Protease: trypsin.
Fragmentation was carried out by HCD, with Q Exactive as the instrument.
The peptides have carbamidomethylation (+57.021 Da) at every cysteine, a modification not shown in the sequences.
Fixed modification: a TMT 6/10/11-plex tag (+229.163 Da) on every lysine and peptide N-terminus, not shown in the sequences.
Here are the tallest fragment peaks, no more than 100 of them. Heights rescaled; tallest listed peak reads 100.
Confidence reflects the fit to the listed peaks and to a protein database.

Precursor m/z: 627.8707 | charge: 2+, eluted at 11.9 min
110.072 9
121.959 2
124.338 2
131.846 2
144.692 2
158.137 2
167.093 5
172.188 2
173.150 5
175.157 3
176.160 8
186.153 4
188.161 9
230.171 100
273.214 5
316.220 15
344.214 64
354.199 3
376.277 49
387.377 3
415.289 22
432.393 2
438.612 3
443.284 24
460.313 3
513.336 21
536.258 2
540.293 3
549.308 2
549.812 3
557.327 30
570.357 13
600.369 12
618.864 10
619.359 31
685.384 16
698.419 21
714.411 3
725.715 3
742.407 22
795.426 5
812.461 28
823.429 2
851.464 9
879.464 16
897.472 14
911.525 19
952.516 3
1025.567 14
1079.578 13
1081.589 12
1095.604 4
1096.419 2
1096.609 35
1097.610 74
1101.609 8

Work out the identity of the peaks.
376.277 → y1 +K
513.336 → y2 +H
570.357 → y3 +G
698.419 → y5 +AG
812.461 → y6 +N
911.525 → y7 +V
344.214 → b1 +N
443.284 → b2 +V
557.327 → b3 +N
685.384 → b5 +AG
742.407 → b6 +G
879.464 → b7 +H
795.426 → y6-NH3
540.293 → b3-NH3
316.220 → a1
415.289 → a2
714.411 → a6
618.864 → parent-H2O^2
619.359 → parent-NH3^2
110.072 → imm. H
230.171 → tag ion

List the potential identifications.
NVNAGGHK
P(correct): 0.99

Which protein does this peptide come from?
Non-selective voltage-gated ion channel VDAC1 (VDAC1, P21796), residues 267 to 274.